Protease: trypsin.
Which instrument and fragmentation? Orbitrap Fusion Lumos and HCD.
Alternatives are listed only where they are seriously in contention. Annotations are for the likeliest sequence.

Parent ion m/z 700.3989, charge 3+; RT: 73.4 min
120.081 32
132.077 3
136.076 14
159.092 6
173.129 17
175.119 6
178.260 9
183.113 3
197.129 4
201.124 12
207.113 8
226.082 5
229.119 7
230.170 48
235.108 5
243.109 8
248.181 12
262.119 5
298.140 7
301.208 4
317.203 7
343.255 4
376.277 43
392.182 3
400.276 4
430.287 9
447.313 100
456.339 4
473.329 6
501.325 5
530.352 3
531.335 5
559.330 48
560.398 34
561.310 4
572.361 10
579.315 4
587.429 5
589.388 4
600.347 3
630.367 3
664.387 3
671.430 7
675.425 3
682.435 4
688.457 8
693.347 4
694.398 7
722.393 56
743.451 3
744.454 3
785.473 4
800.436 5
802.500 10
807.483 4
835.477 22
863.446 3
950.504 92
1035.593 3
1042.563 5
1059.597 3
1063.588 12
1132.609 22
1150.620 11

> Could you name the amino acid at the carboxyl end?
K (lysine).

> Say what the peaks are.
120.081 [immonium F]; 136.076 [immonium Y]; 173.129 [int. LS-CO]; 183.113 [int. LS-H2O]; 201.124 [int. LS]; 207.113 [int. SF-CO]; 229.119 [int. LD]; 230.170 [intact tag]; 235.108 [int. SF]; 243.109 [int. NQ]; 262.119 [int. FN]; 317.203 [b1]; 376.277 [y1]; 392.182 [int. YLD]; 430.287 [b2]; 447.313 [y2]; 531.335 [a3]; 559.330 [b3]; 560.398 [y3]; 671.430 [y4-NH3]; 688.457 [y4]; 694.398 [p-H2O+++]; 722.393 [b4]; 785.473 [y5-NH3]; 802.500 [y5]; 807.483 [a5]; 835.477 [b5]; 950.504 [b6]; 1035.593 [a7]; 1063.588 [b7]; 1132.609 [b8-H2O]; 1150.620 [b8]

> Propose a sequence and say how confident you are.
* [TMT6plex]-SLEYLDLSFNQIAK[TMT6plex] (prob. 99%)